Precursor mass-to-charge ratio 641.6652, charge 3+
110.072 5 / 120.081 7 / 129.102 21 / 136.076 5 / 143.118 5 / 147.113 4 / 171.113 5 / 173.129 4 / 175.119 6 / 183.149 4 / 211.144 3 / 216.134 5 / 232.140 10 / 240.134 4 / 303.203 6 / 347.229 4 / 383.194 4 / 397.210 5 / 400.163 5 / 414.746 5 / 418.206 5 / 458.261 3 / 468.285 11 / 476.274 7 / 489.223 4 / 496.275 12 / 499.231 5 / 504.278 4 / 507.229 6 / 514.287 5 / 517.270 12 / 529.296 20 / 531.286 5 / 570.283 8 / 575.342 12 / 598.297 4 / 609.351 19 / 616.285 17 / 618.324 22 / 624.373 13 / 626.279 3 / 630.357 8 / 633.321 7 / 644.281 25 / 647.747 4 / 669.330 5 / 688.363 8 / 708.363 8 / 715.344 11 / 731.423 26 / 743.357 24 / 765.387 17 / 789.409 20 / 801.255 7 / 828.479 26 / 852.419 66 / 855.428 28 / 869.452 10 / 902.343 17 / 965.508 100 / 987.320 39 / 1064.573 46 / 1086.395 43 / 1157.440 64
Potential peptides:
- SKPFFDHVLSFTVADGR [99%]
Modified residues: none
Elemental formula: C89H131N23O25
Monoisotopic mass: 1921.9686 Da
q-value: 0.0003
Source protein: Brix domain-containing protein (PPAR00522_LOCUS21075, A0A7S0VNY4)
Location: 177-193
Residues whose order the peaks leave open: S1-K2, P3-H7, A14-D15
Fragment annotation: 175.119: y1, 232.140: y2, 418.206: y4, 517.270: y5, 618.324: y6, 765.387: y7, 383.194: y7 2+, 852.419: y8, 965.508: y9, 1064.573: y10, 216.134: b2, 400.163: internal FDH, 499.231: internal FDHV, 644.281: internal PFFDH, 110.072: imm H, 120.081: imm F

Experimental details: Biological source: Polytomella sp. SAG 198.80. Sample conditions: strain: SAG 198.80; material: cells; medium: HBP medium with butyrate (1 gC/L); time: exponential growth phase. For digestion, trypsin was used. What were the spectra measured on? Q Exactive HF.